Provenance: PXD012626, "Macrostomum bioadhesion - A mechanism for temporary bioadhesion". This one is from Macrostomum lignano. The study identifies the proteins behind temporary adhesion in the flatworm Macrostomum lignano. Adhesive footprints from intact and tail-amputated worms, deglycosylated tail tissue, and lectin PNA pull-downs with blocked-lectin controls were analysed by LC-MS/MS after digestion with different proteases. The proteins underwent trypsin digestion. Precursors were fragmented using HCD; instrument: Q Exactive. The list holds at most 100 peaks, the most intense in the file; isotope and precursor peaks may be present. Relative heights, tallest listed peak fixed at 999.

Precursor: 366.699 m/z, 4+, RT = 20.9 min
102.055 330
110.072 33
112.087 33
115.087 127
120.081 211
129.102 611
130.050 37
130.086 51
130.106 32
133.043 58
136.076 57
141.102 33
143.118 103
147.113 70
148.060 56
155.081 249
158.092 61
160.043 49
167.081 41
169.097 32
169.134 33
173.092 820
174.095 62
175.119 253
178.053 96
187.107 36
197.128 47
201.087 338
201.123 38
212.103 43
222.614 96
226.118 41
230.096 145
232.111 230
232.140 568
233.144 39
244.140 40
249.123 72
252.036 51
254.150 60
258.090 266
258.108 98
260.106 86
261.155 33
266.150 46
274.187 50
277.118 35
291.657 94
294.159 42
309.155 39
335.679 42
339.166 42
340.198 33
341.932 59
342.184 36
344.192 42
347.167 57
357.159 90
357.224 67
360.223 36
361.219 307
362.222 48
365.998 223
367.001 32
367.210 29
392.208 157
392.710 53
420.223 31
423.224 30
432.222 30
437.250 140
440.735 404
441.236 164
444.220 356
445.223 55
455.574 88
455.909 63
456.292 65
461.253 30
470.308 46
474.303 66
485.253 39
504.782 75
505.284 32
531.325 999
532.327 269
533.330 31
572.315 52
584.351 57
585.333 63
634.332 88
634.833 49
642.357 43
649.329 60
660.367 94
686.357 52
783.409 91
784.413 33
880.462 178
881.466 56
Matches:
#1 VPC(cam)VKPPNKPDGR - 0.99
PTMs: carbamidomethylation on C3
Chemical formula: C63H106N20O18S
Matched intensity: 34%
Cleavages seen: 12 of 12
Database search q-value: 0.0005
Neutral mass: 1462.767 Da
Assigned peaks:
- 175.119: y1
- 232.140: y2
- 347.167: y3
- 444.220: y4
- 222.614: y4++
- 572.315: y5
- 686.357: y6
- 783.409: y7
- 392.208: y7++
- 880.462: y8
- 440.735: y8++
- 294.159: y8+++
- 504.782: y9++
- 634.332: y11++
- 423.224: y11+++
- 455.574: y12+++
- 341.932: y12++++
- 197.128: b2
- 357.159: b3
- 158.092: y1-NH3
- 432.222: y8-NH3++
- 169.134: a2
- 309.155: internal PPN
- 340.198: internal PNK
- 437.250: internal KPPN
- 485.253: internal PC(cam)VK
- 649.329: internal PPNKPD
- 112.087: imm R-NH3
- 133.043: imm C(cam)
- 233.144: y2 13C
- 342.184: y12++++ 13C
- 392.710: y7++ 13C
- 441.236: y8++ 13C
- 445.223: y4 13C
- 455.909: y12+++ 13C
- 505.284: y9++ 13C
- 634.833: y11++ 13C
- 784.413: y7 13C
- 881.466: y8 13C